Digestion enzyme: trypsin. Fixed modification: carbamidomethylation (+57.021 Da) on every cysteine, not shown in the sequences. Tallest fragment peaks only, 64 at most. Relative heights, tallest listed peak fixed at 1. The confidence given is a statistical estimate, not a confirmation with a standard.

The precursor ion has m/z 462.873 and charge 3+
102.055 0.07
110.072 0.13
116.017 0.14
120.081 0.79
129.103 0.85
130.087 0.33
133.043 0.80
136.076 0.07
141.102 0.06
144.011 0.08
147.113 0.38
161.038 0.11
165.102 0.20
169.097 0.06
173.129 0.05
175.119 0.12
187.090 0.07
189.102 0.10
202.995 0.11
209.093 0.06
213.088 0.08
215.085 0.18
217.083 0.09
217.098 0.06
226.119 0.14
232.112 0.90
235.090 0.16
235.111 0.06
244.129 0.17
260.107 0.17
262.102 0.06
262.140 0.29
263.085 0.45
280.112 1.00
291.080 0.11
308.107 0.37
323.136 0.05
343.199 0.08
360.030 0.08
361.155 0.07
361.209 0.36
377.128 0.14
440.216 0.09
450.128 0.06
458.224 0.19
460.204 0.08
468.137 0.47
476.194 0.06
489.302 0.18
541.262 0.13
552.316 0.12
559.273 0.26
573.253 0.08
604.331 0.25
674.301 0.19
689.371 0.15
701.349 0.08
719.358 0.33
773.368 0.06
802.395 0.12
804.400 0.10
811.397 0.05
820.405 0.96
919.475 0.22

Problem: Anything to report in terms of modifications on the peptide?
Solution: No, there is none to report.

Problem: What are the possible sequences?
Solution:
1. CFCVTDDKVDK 0.99

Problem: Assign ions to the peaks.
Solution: 280.112 (a2); 820.405 (y7); 232.112 (internal CV-CO); 129.103 (y1-H2O); 133.043 (a1); 120.081 (immonium F); 468.137 (b3); 147.113 (y1); 308.107 (b2); 361.209 (y3); 130.087 (y1-NH3); 719.358 (y6); 262.140 (y2); 604.331 (y5); 919.475 (y8); 458.224 (internal DDKV); 489.302 (y4); 260.107 (internal CV); 244.129 (y2-H2O); 802.395 (y7-H2O); 217.083 (internal TD); 343.199 (y3-H2O); 460.204 (internal TDDK); 701.349 (y6-H2O); 361.155 (internal CVT); 450.128 (b3-H2O)

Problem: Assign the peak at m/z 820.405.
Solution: At m/z 820.405 the ion is y7, which denotes the last 7 residues (TDDKVDK), charge 1+.

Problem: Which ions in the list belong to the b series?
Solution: b2 and b3.

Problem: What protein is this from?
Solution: Putative ankyrin 2,3/unc44 (A0A3Q0KP19), residues 1398 to 1408 (other genes whose proteins hold it: 1).